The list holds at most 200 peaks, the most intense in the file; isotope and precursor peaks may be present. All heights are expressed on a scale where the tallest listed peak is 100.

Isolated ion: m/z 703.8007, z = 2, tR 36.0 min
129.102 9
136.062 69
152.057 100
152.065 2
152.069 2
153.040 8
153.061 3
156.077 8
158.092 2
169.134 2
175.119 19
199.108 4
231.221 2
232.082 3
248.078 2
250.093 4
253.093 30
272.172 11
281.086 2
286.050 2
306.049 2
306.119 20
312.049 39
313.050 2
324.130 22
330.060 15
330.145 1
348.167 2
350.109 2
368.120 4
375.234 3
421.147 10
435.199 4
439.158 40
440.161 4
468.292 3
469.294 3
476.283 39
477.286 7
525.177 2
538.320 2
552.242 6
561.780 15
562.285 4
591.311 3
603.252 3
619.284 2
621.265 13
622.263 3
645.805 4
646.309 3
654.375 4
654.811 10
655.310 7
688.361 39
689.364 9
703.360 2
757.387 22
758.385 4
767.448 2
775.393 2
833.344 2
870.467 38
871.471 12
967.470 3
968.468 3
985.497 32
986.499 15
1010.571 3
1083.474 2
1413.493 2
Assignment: ADHDIS[+79.9663]PDTSLR 0.99
Elemental formula: C54H88N17O25P | Monoisotopic mass: 1405.5875 Da | Mass error: -0.5 ppm | Explained intensity: 56% | Species: Mus musculus | Neutral mass: 1405.587 Da | Stretches of unproven order: A1-H3, S10-L11
Assigned peaks:
- b4, 439.158
- y6, 688.361
- y4, 476.283
- y8-H3PO4, 870.467
- y9-H3PO4, 985.497
- int(DH), 253.093
- b3, 324.130
- y7-H3PO4, 757.387
- b3-H2O, 306.119
- y1, 175.119
- y9-H3PO4 13C, 986.499
- y10-H3PO4++, 561.780
- b6-H3PO4, 621.265
- y8-H3PO4 13C, 871.471
- p-H3PO4++, 654.811
- b4-H2O, 421.147
- y6 13C, 689.364
- y4 13C, 477.286
- p-H3PO4++ 13C, 655.310
- b5, 552.242
- b4 13C, 440.161
- int(DHD), 368.120
- y7-H3PO4 13C, 758.385
- y10-H3PO4++ 13C, 562.285
- y3, 375.234
- y5, 591.311
- b6-H3PO4 13C, 622.263
- y9, 1083.474
- b8-H3PO4, 833.344
- y1-NH3, 158.092

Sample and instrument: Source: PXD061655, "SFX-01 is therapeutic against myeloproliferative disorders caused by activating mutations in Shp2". Derived from Mus musculus. Experimental condition: material: CD11b+ myeloid bone marrow cells; genotype: Ptpn11 D61G heterozygous; time: 2 h; medium: serum-free medium; extract: TiO2-enriched phosphopeptides. Proteolytic enzyme: trypsin. MS instrument: Q Exactive.